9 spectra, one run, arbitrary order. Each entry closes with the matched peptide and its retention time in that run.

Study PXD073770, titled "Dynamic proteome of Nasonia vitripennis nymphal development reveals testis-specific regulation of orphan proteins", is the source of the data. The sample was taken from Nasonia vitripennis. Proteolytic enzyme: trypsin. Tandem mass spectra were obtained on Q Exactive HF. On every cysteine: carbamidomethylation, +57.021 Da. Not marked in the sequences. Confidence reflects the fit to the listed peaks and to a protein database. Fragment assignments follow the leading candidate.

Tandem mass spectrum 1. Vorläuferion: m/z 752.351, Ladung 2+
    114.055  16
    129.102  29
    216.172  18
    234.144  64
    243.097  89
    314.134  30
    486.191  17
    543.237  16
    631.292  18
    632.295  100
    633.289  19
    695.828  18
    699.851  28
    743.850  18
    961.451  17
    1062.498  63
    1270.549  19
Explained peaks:
m/z 234.144: y2
m/z 632.295: y6
m/z 961.451: y9
m/z 1062.498: y10
m/z 631.292: y12^2
m/z 695.828: y13^2
m/z 114.055: b1
m/z 243.097: b2
m/z 314.134: b3
m/z 543.237: b5
m/z 1270.549: b12
m/z 129.102: y1-H2O
m/z 743.850: p-NH3^2
Call: [Acetyl]-AEAQTSNKPADDSK, probability 0.99
Eluted at 11.8 min

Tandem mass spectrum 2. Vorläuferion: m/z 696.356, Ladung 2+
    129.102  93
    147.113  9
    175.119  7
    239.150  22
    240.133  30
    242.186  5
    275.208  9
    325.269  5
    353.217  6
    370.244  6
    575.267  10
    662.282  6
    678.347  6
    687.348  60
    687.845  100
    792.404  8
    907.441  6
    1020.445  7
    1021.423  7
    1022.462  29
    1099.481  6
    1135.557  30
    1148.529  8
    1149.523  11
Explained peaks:
m/z 147.113: y1
m/z 275.208: y2
m/z 792.404: y7
m/z 907.441: y8
m/z 1022.462: y9
m/z 1135.557: y10
m/z 370.244: b3
m/z 129.102: y1-H2O
m/z 239.150: b2-H2O
m/z 240.133: b2-NH3
m/z 353.217: b3-NH3
m/z 1099.481: b10-H2O
m/z 687.348: p-H2O^2
m/z 687.845: p-NH3^2
m/z 242.186: int. KI
Call: QKIDDESTAEKK, probability 0.99
Eluted at 6.7 min

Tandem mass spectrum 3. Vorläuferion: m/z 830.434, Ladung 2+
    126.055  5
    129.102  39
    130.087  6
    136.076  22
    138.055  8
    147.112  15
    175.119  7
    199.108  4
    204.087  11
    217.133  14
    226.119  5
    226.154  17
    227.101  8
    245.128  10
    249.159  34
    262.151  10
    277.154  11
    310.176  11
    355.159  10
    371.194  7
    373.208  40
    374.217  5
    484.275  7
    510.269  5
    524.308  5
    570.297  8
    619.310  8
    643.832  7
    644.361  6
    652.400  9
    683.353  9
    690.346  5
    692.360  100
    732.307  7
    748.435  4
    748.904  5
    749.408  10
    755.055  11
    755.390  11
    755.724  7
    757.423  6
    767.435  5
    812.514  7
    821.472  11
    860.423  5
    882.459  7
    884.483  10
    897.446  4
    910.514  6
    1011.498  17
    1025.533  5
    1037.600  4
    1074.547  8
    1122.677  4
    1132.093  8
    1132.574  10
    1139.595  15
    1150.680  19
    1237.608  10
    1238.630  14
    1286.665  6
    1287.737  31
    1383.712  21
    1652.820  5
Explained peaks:
m/z 147.112: y1
m/z 310.176: y2
m/z 524.308: y4
m/z 652.400: y5
m/z 767.435: y6
m/z 882.459: y7
m/z 1011.498: y8
m/z 1139.595: y9
m/z 570.297: y9^2
m/z 1286.665: y10
m/z 643.832: y10^2
m/z 1383.712: y11
m/z 692.360: y11^2
m/z 748.904: y12^2
m/z 277.154: b2
m/z 1237.608: b10
m/z 619.310: b10^2
m/z 129.102: y1-H2O
m/z 130.087: y1-NH3
m/z 683.353: y11-H2O^2
m/z 249.159: a2
m/z 217.133: int. PF-CO
m/z 245.128: int. PF
m/z 136.076: imm Y
Call: YLPFKEDDKTLYK, probability 0.99
Probable co-eluting peptide: LREVVETPLLHPEK/2 at m/z 830.48, with y3 373.208, y4 510.269, b9 1037.600, b10 1150.680, b11 1287.737
Eluted at 42.5 min

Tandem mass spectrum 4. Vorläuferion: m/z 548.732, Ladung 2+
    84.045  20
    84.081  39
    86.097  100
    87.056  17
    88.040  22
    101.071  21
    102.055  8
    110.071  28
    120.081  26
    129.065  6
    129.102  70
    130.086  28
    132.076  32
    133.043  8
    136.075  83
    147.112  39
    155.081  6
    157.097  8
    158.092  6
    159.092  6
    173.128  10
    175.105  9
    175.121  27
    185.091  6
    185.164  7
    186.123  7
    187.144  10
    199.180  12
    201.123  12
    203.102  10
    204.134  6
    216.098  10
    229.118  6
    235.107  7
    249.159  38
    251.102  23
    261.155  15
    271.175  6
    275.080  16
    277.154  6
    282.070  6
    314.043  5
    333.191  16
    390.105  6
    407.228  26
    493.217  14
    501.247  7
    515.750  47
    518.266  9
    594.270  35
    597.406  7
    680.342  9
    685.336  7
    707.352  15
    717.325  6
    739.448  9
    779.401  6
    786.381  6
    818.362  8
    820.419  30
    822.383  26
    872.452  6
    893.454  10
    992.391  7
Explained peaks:
m/z 147.112: y1
m/z 333.191: y2
m/z 493.217: y3
m/z 594.270: y4
m/z 707.352: y5
m/z 822.383: y6
m/z 275.080: b2
m/z 390.105: b3
m/z 129.102: y1-H2O
m/z 130.086: y1-NH3
m/z 87.056: a1
m/z 84.081: imm K-NH3
m/z 86.097: imm L/I
m/z 88.040: imm D
m/z 133.043: imm C(cam)
m/z 159.092: imm W
Call: NCDITCWK, probability 0.99
Eluted at 39.7 min

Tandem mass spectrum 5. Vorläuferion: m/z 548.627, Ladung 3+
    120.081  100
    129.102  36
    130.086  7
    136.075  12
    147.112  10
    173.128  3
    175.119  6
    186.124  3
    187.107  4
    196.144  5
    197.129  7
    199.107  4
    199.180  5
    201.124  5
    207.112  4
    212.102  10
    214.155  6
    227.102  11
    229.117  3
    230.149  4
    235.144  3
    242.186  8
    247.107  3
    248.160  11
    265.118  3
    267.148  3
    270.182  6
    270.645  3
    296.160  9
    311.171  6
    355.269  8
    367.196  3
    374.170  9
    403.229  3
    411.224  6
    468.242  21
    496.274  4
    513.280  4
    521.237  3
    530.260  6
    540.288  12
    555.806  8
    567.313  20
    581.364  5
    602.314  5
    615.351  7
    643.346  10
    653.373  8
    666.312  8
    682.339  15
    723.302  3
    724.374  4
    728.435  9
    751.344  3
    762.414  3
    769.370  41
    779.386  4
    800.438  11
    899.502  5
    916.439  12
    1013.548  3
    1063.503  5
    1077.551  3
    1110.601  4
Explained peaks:
m/z 147.112: y1
m/z 248.160: y2
m/z 411.224: y3
m/z 468.242: y4
m/z 567.313: y5
m/z 682.339: y6
m/z 769.370: y7
m/z 916.439: y8
m/z 1063.503: y9
m/z 242.186: b2
m/z 355.269: b3
m/z 581.364: b5
m/z 728.435: b6
m/z 1077.551: b9
m/z 129.102: y1-H2O
m/z 130.086: y1-NH3
m/z 230.149: y2-H2O
m/z 199.107: int. PE-CO
m/z 227.102: int. PE
m/z 247.107: int. YT-H2O
m/z 265.118: int. YT
m/z 374.170: int. PEF
m/z 521.237: int. PEFF
m/z 120.081: imm F
m/z 136.075: imm Y
Call: IKIPEFFSDVGYTK, probability 0.99
Eluted at 75.6 min

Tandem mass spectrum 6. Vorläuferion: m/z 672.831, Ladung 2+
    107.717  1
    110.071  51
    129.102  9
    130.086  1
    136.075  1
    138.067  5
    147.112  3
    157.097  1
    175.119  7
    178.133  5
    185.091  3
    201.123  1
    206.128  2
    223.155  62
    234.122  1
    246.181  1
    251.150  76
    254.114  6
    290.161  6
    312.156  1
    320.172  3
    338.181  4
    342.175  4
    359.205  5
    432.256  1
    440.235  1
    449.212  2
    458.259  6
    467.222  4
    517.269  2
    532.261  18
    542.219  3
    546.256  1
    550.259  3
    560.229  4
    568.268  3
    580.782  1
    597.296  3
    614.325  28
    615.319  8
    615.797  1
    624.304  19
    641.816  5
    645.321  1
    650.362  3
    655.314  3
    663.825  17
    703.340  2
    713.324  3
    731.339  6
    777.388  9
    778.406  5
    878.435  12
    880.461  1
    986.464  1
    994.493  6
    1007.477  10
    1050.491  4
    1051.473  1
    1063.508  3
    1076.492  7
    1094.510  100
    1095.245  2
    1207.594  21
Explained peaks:
m/z 175.119: y1
m/z 359.205: y3
m/z 517.269: y5
m/z 614.325: y6
m/z 777.388: y7
m/z 878.435: y8
m/z 1007.477: y9
m/z 1094.510: y10
m/z 1207.594: y11
m/z 251.150: b2
m/z 338.181: b3
m/z 467.222: b4
m/z 568.268: b5
m/z 731.339: b6
m/z 986.464: b9
m/z 342.175: y3-NH3
m/z 597.296: y6-NH3
m/z 1076.492: y10-H2O
m/z 320.172: b3-H2O
m/z 449.212: b4-H2O
m/z 550.259: b5-H2O
m/z 713.324: b6-H2O
m/z 223.155: a2
m/z 703.340: a6
m/z 663.825: p-H2O^2
m/z 157.097: int. PS-CO
m/z 185.091: int. PS
m/z 201.123: int. LS
m/z 110.071: imm H
m/z 136.075: imm Y
Call: HLSETYPGTPSR, probability 0.99
Eluted at 22.9 min

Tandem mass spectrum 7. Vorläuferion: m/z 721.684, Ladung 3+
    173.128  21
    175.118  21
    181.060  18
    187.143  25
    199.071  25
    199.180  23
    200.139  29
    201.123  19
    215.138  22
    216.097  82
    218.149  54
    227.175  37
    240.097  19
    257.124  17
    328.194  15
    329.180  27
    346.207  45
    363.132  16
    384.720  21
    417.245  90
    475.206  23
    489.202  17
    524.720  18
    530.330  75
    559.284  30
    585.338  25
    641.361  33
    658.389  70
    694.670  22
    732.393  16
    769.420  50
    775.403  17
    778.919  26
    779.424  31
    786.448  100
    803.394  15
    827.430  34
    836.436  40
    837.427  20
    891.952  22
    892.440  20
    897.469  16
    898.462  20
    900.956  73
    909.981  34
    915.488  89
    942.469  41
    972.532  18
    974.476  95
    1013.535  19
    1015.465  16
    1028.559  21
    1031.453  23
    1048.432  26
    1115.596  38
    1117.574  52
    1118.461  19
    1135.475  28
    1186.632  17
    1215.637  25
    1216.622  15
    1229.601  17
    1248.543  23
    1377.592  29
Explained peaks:
m/z 218.149: y2
m/z 346.207: y3
m/z 417.245: y4
m/z 530.330: y5
m/z 658.389: y6
m/z 786.448: y7
m/z 915.488: y8
m/z 1028.559: y9
m/z 1115.596: y10
m/z 1186.632: y11
m/z 778.919: y14^2
m/z 836.436: y15^2
m/z 900.956: y16^2
m/z 974.476: y17^2
m/z 216.097: b2
m/z 363.132: b3
m/z 489.202: b8^2
m/z 1048.432: b9
m/z 524.720: b9^2
m/z 1135.475: b10
m/z 1248.543: b11
m/z 1377.592: b12
m/z 200.139: y2-H2O
m/z 201.123: y2-NH3
m/z 329.180: y3-NH3
m/z 641.361: y6-NH3
m/z 769.420: y7-NH3
m/z 897.469: y8-H2O
m/z 898.462: y8-NH3
m/z 827.430: y15-H2O^2
m/z 891.952: y16-H2O^2
m/z 892.440: y16-NH3^2
m/z 942.469: y17-CH4SO^2
m/z 199.071: b2-NH3
m/z 257.124: int. QQ
m/z 779.424: y14^2 iso1
Call: TNM[Oxidation]EDDRVASLEQQLAQAK, probability 0.99
Eluted at 58.8 min

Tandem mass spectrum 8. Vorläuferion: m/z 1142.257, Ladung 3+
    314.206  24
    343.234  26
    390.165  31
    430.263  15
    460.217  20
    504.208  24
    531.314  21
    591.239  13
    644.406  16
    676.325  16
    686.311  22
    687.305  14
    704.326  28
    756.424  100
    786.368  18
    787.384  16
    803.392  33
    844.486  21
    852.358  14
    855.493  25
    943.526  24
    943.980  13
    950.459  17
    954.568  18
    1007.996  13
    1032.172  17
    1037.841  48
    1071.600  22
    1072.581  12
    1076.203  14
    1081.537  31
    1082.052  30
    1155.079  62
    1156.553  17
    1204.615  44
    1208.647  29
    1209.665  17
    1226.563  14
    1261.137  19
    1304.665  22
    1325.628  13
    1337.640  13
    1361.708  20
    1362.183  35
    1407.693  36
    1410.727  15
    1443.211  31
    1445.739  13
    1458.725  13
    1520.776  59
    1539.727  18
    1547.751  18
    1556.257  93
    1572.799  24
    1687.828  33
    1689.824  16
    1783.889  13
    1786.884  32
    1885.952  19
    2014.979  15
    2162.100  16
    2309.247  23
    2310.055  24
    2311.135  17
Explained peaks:
m/z 343.234: y3
m/z 430.263: y4
m/z 531.314: y5
m/z 644.406: y6
m/z 844.486: y8
m/z 1071.600: y10
m/z 1208.647: y11
m/z 1572.799: y14
m/z 1687.828: y15
m/z 1786.884: y16
m/z 1885.952: y17
m/z 2014.979: y18
m/z 1007.996: y18^2
m/z 2162.100: y19
m/z 1081.537: y19^2
m/z 1155.079: y20^2
m/z 1204.615: y21^2
m/z 1261.137: y22^2
m/z 1304.665: y23^2
m/z 1361.708: y24^2
m/z 1443.211: y25^2
m/z 1556.257: y27^2
m/z 1037.841: y27^3
m/z 314.206: b3
m/z 1410.727: b12
m/z 756.424: y7-NH3
m/z 1547.751: y27-NH3^2
m/z 390.165: int. PEY
m/z 504.208: int. PEYN
m/z 591.239: int. PEYNS
m/z 704.326: int. PEYNSL
Call: SLIPEYNSLVFFEVVDNSYHQVAEITSPVK, probability 0.90
Eluted at 90.1 min

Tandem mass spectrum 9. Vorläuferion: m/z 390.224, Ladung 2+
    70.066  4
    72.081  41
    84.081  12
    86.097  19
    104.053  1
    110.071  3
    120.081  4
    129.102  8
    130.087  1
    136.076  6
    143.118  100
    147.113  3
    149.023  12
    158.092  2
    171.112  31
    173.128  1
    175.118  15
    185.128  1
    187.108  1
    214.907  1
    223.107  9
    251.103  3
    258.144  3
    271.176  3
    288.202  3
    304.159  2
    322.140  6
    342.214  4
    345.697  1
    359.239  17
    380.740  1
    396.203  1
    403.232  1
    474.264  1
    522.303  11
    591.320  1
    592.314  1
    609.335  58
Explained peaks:
m/z 175.118: y1
m/z 288.202: y2
m/z 359.239: y3
m/z 522.303: y4
m/z 609.335: y5
m/z 171.112: b2
m/z 258.144: b3
m/z 158.092: y1-NH3
m/z 271.176: y2-NH3
m/z 342.214: y3-NH3
m/z 591.320: y5-H2O
m/z 345.697: y6-H2O^2
m/z 143.118: a2
m/z 185.128: int. AI
m/z 187.108: int. VS
m/z 223.107: int. SY-CO
m/z 251.103: int. SY
m/z 322.140: int. SYA
m/z 72.081: imm V
m/z 86.097: imm L/I
m/z 136.076: imm Y
Call: AVSYAIR, probability 0.99
Eluted at 28.7 min